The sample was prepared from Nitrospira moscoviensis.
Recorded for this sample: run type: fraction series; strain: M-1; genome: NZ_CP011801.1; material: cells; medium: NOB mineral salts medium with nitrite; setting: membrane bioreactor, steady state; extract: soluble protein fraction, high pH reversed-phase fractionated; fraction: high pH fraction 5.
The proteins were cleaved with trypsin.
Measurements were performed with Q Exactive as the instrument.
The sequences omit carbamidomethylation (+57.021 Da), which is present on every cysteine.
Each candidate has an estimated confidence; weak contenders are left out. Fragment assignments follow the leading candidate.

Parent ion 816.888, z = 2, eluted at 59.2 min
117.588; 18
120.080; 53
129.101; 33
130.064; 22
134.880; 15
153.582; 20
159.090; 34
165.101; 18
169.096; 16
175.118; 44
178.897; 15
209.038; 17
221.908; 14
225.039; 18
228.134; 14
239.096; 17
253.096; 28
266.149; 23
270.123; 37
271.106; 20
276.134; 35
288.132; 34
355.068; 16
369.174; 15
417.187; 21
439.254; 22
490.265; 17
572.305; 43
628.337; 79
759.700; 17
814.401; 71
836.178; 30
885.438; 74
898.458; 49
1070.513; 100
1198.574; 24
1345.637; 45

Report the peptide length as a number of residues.
Its length is 15 residues.

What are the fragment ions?
175.118 y1 | 628.337 y6 | 814.401 y8 | 885.438 y9 | 1070.513 y11 | 1198.574 y12 | 1345.637 y13 | 288.132 b2 | 270.123 b2-H2O | 417.187 b3-H2O | 276.134 int FQ | 120.080 imm. F | 159.090 imm. W

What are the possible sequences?
WTFQGQAGEGPGLER
Probability: 99%
Runners-up: -

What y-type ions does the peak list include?
y1, y6, y8, y9, y11, y12 and y13.

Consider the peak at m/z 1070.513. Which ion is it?
It is y11 at m/z 1070.513: the last 11 residues (GQAGEGPGLER), charge 1+.